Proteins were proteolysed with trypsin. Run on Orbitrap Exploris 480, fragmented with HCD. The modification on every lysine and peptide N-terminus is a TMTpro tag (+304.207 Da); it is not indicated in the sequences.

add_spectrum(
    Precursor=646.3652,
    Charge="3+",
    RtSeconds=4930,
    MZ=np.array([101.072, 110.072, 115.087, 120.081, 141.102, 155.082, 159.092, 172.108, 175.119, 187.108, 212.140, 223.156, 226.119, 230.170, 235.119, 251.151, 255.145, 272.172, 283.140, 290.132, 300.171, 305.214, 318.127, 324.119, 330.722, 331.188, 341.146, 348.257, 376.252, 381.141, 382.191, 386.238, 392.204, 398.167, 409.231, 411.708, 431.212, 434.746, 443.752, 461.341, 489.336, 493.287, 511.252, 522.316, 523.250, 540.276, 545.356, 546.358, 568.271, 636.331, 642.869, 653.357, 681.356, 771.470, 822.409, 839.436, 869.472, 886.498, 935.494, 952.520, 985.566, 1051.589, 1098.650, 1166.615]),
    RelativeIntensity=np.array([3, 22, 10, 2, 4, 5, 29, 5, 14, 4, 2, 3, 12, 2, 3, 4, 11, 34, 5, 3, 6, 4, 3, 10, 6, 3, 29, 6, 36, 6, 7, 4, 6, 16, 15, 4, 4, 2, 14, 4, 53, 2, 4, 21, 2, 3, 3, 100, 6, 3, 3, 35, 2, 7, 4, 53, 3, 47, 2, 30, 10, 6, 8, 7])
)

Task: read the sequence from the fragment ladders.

Precursor: m/z 646.3652; charge: 3+; neutral mass: 1936.074 Da.

y series, reading in from the C-terminus, initial value water plus a proton (19.018):
y1 175.119: +156.101 = R
y2 272.172: +97.053 = P
y3 409.231: +137.059 = H
y4 522.316: +113.085 = L/I
y5 653.357: +131.041 = M
y6 839.436: +186.079 = W
y7 952.520: +113.084 = L/I
y8 1051.589: +99.069 = V
y9 1166.615: +115.026 = D
From the last y ion up to MH+: 770.47 = an unresolved gap

b ladder, starting at 1.007 for a proton, read from the N-terminus:
b1 376.252: +375.245 = A with the terminal +304.21
b2 489.336: +113.084 = L/I
b3 546.358: +57.022 = G
b5 771.470: +225.112 = maybe P + Q; order not shown
b6 886.498: +115.028 = D
b7 985.566: +99.068 = V
b8 1098.650: +113.084 = L/I

These singly charged ions give only part of the sequence: ALG<225.112>DVLWMLHPR. Each L may be isoleucine.

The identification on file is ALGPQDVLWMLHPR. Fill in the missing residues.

PQ weighs 225.111, for the gap of 225.112.
Total: 1936.068 Da calculated, 1936.074 Da from the precursor.

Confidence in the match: 0.99
Peak assignments: y1 = 175.119, y2 = 272.172, y3 = 409.231, y4 = 522.316, y5 = 653.357, y6 = 839.436, y7 = 952.520, y8 = 1051.589, y9 = 1166.615, b1 = 376.252, b2 = 489.336, b3 = 546.358, b5 = 771.470, b6 = 886.498, b7 = 985.566, b8 = 1098.650, y2-NH3 = 255.145, y3-NH3 = 392.204, y5-NH3 = 636.331, y6-NH3 = 822.409, y6-NH3(2+) = 411.708, y7-NH3 = 935.494, b6-NH3 = 869.472, a1 = 348.257, a2 = 461.341, int GP = 155.082, int LH-CO = 223.156, int PQ = 226.119, int HP = 235.119, int LH = 251.151, int GPQ = 283.140, int WM-CO = 290.132, int LW = 300.171, int WM = 318.127, int PQD = 341.146, int MLH = 382.191, int GPQD = 398.167, int LWM = 431.212, int WMLH = 568.271, imm. Q = 101.072, imm. H = 110.072, imm. W = 159.092, intact tag = 305.214